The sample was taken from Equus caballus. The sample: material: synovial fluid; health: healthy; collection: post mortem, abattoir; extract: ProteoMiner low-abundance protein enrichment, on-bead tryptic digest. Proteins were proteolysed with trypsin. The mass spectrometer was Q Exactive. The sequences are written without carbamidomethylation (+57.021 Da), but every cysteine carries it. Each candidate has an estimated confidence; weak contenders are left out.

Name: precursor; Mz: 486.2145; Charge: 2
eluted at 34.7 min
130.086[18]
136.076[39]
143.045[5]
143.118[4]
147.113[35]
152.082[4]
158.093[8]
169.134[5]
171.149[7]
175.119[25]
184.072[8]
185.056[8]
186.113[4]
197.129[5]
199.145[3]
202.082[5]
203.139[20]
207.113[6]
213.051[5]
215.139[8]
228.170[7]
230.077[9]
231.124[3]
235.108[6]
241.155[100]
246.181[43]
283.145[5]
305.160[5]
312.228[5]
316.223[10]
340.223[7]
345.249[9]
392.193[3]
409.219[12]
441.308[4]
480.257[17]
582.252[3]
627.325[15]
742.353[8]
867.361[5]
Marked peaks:
ion	m/z
y1+	175.12
y4+	480.26
y5+	627.33
y3+	409.22
b2+	230.08
y1-NH3+	158.09
y6+	742.35
a2+	202.08
y2-NH3+	305.16
b2-NH3+	213.05
y3-NH3+	392.19
Shortlist: {"NDDFASFR": "confident"}
Modifications: none
Molecular formula: C42H58N12O15
Error: -0.0 ppm
Backbone bonds with an ion: 5 of 7
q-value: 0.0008
Organism: Equus caballus
Measured neutral mass: 970.414 Da
Peptide ends: one end was not made by the enzyme